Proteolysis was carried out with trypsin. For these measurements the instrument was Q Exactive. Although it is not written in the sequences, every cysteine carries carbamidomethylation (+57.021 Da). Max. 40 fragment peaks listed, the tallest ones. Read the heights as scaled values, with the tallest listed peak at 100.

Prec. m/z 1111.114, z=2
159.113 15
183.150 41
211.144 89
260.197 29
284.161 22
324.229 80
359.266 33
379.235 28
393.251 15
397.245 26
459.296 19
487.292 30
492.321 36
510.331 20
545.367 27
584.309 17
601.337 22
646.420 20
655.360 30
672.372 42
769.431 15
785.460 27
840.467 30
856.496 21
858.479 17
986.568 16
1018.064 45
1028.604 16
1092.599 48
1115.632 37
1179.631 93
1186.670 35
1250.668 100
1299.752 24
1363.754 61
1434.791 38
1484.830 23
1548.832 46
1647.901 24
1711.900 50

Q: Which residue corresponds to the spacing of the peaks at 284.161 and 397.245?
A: The spacing comes out at 113.084. That corresponds to leucine or isoleucine (L/I), residue mass 113.084.

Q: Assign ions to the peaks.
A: a_2+ = 159.113, PL-CO internal = 183.150, PL internal = 211.144, y_2+ = 260.197, b_3+ = 284.161, PLL internal = 324.229, y_3+ = 359.266, b_4-H2O+ = 379.235, b_4+ = 397.245, PLLY internal = 487.292, b_5-H2O+ = 492.321, b_5+ = 510.331, y_5+ = 545.367, PLLYN internal = 601.337, y_6+ = 646.420, PLLYNA internal = 672.372, b_7-H2O+ = 769.431, b_8-H2O+ = 840.467, b_8+ = 858.479, y_19++ = 1018.064, y_10-CH4SO+ = 1028.604, y_10+ = 1092.599, y_11-CH4SO+ = 1115.632, y_11+ = 1179.631, y_12-CH4SO+ = 1186.670, y_12+ = 1250.668, y_13-CH4SO+ = 1299.752, y_13+ = 1363.754, y_14+ = 1434.791, y_15-CH4SO+ = 1484.830, y_15+ = 1548.832, y_16-CH4SO+ = 1647.901, y_16+ = 1711.900

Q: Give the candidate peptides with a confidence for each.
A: SVPLLYNALASGEM[Oxidation]LTSVVLK
ID confidence: 99%

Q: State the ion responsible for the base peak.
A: That's y_12+ at m/z 1250.668, in other words the last 12 residues (ASGEMLTSVVLK), charge 1+.

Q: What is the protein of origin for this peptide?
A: Type VI secretion system tube protein Hcp (hcp, A0A6L9JS77), residues 77 to 97.

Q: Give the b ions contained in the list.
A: b3, b4, b5 and b8.

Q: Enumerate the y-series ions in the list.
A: y2, y3, y5, y6, y10, y11, y12, y13, y14, y15, y16 and y19.